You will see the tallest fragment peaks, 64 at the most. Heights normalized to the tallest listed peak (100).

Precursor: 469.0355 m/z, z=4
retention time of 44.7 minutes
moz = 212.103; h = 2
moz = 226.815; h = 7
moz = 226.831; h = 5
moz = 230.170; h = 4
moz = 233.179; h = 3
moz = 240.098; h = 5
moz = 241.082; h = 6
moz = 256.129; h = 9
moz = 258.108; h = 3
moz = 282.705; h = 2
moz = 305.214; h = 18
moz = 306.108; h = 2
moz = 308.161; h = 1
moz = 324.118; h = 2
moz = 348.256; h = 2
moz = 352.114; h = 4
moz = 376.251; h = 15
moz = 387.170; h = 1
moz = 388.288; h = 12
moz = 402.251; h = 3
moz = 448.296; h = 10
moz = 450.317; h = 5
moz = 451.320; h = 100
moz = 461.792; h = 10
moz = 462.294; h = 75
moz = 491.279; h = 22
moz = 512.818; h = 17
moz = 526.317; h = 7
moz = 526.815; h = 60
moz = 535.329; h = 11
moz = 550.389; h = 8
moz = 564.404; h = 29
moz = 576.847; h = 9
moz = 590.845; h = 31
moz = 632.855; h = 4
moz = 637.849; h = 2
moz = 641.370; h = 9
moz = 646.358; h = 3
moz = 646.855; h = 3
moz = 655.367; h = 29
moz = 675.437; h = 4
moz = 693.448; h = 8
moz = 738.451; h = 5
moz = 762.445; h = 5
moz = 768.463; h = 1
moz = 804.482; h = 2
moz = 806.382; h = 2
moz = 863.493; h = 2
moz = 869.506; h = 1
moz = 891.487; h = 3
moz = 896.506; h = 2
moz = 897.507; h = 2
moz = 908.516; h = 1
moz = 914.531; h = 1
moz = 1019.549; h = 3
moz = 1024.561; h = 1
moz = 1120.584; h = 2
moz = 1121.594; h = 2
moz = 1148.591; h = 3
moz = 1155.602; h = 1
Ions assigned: 451.320 = y1 +K[TMTpro], 564.404 = y2 +I, 282.705 = y2++, 693.448 = y3 +E, 376.251 = b1 +[TMTpro]-A, 491.279 = b2 +D, 462.294 = b3++ +K[TMTpro], 526.815 = b4++ +E, 590.845 = b5++ +Q, 655.367 = b6++ +E, 675.437 = y3-H2O, 804.482 = y4-NH3, 402.251 = y4-H2O++, 646.358 = b6-H2O++, 646.855 = b6-NH3++, 348.256 = a1, 240.098 = int. EQ-H2O, 258.108 = int. EQ, 305.214 = cleaved tag
Proposed peptides: {"[TMTpro]-ADK[TMTpro]EQEIK[TMTpro]": "very high, 99%"}
Calculated mass: 1872.1138 Da
Bond coverage: 7 of 7
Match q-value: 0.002
Source protein: Large ribosomal subunit protein uL10 (rplJ, Q6MJ05)
Residues: 11-18
Measured neutral mass: 1872.113 Da
Residues the ladder does not order: none

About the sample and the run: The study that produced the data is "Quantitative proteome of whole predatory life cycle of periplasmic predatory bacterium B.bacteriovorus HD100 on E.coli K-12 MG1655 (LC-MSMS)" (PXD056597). organism=Bdellovibrio bacteriovorus HD100. Sample details: strain: HD100 and K-12 MG1655; material: cell pellet; genotype: wild type; medium: Ca/HEPES buffer. The protease used was trypsin. Spectra were acquired on Orbitrap Fusion Lumos.